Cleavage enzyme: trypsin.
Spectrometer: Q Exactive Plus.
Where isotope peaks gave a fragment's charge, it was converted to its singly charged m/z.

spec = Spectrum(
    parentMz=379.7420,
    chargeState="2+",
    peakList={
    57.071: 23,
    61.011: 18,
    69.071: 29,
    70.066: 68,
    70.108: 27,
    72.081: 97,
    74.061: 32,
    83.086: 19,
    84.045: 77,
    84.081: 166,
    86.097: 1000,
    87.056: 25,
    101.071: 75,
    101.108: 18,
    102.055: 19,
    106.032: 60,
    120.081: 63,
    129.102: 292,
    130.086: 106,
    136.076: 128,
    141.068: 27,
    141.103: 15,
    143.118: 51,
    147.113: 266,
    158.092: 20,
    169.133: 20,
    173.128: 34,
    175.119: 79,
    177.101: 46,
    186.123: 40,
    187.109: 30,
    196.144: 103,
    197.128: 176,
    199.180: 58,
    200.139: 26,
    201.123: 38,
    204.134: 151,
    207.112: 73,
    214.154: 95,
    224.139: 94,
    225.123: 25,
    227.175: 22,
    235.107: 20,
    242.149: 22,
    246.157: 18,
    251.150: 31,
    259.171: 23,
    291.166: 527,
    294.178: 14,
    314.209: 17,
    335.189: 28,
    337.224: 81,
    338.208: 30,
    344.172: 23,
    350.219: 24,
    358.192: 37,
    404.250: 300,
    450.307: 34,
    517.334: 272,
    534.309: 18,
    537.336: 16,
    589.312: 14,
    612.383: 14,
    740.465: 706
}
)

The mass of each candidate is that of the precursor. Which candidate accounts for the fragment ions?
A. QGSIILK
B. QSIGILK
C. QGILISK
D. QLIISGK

(D)
b and y ions matched to peaks: 2 for A, 2 for B, 2 for C and 7 for D.

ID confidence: confident
Fragment annotation: {"84.045": "imm. Q-NH3", "84.081": "imm. K-NH3", "86.097": "imm. L/I", "101.071": "a(1)", "101.108": "imm. K", "129.102": "y(1)-H2O", "130.086": "y(1)-NH3", "147.113": "y(1)", "173.128": "internal-IS-CO", "186.123": "y(2)-H2O", "187.109": "y(2)-NH3", "199.180": "internal-LI-CO", "201.123": "internal-IS", "204.134": "y(2)", "214.154": "a(2)", "224.139": "b(2)-H2O", "225.123": "b(2)-NH3", "227.175": "internal-LI", "242.149": "b(2)", "259.171": "y(5)++", "291.166": "y(3)", "314.209": "internal-IIS", "337.224": "b(3)-H2O", "338.208": "b(3)-NH3", "404.250": "y(4)", "450.307": "b(4)-H2O", "517.334": "y(5)", "537.336": "b(5)-H2O"}